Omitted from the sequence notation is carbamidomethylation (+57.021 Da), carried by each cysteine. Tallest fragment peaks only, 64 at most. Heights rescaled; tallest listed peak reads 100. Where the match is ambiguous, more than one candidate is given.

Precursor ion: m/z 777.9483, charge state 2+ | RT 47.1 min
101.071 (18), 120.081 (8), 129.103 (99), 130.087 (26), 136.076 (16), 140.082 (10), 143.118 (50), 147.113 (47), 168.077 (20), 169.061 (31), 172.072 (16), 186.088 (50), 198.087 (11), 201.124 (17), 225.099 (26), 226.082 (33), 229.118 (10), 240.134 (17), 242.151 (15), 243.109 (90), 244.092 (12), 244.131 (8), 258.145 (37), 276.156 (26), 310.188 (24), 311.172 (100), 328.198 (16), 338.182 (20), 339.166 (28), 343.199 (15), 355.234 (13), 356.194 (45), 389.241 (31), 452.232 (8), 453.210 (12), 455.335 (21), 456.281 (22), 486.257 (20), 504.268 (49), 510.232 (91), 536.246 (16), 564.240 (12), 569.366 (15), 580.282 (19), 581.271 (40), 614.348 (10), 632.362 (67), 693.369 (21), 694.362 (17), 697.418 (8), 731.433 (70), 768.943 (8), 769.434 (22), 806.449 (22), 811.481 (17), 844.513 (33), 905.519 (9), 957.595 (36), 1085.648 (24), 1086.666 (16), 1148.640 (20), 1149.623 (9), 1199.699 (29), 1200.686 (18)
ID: QGGINGALIVKDIEK, probability 99%
Share of listed intensity explained: 76%
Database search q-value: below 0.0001
Source protein: Flagellin (flaB, A0A0B7GXE1)
Protein positions: 15-29
Observed mass: 1553.882 Da
Residues the ladder does not order: Q1-G2, N5-A7
Labelled peaks: y_1 at 147.11, y_2 at 276.16, y_3 at 389.24, y_4 at 504.27, y_5 at 632.36, y_6 at 731.43, y_7 at 844.51, y_8 at 957.60, y_11 at 1199.70, b_2 at 186.09, b_3 at 243.11, b_4 at 356.19, y_1-H2O at 129.10, y_1-NH3 at 130.09, y_2-H2O at 258.15, y_4-H2O at 486.26, y_5-H2O at 614.35, b_2-H2O at 168.08, b_2-NH3 at 169.06, b_3-H2O at 225.10, b_3-NH3 at 226.08, b_4-H2O at 338.18, b_4-NH3 at 339.17, b_5-NH3 at 453.21, b_6-NH3 at 510.23, b_7-H2O at 580.28, b_7-NH3 at 581.27, b_8-H2O at 693.37, b_9-H2O at 806.45, b_10-H2O at 905.52, b_12-H2O at 1148.64, b_12-NH3 at 1149.62, a_1 at 101.07, a_4 at 328.20, prec-H2O 2+ at 768.94, prec-NH3 2+ at 769.43, NG internal at 172.07, DI-CO internal at 201.12, DI internal at 229.12, GAL internal at 242.15, KD internal at 244.13, VKD internal at 343.20, GALI internal at 355.23, IVKD internal at 456.28

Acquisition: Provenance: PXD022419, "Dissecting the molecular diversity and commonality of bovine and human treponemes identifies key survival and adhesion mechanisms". Experimental condition: material: cell pellet. Digestion protease: trypsin. Instrument used: Q Exactive.